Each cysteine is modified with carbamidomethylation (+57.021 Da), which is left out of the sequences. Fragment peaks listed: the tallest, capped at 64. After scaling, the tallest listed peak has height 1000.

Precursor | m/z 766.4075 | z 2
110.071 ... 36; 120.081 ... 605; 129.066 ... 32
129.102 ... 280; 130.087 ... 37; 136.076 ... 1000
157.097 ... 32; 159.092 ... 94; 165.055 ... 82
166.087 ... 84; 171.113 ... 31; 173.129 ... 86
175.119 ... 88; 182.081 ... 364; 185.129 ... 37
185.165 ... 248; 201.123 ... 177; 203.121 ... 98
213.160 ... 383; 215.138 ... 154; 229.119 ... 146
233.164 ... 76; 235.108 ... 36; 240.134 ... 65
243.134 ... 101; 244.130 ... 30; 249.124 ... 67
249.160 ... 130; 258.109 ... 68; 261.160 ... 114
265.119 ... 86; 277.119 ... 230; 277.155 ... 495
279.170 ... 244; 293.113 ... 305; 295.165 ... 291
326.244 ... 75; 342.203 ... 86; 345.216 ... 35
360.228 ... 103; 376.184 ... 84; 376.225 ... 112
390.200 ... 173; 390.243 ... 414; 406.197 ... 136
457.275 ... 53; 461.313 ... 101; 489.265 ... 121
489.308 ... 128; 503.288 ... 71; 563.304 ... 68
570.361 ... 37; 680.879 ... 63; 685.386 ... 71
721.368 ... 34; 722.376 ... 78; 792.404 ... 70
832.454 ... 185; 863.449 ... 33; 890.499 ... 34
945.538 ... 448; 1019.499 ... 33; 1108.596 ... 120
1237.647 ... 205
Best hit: KQTVLDFLYELY - 99%
Chemical formula: C74H110N14O21; Precursor mass error: +2.3 ppm; Backbone bonds with an ion: 8 of 11; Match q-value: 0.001; Precursor neutral mass: 1530.800 Da
Fragment annotation: 182.081 (y1); 295.165 (y2); 457.275 (b4); 570.361 (b5); 685.386 (b6); 832.454 (b7); 945.538 (b8); 1108.596 (b9); 1237.647 (b10); 277.155 (y2-H2O); 406.197 (y3-H2O); 240.134 (b2-NH3); 376.184 (LDF internal); 120.081 (imm F); 136.076 (imm Y)

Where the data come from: The specimen is from Nematostella vectensis. For digestion, trypsin was used. Spectra were recorded on Q Exactive using HCD fragmentation.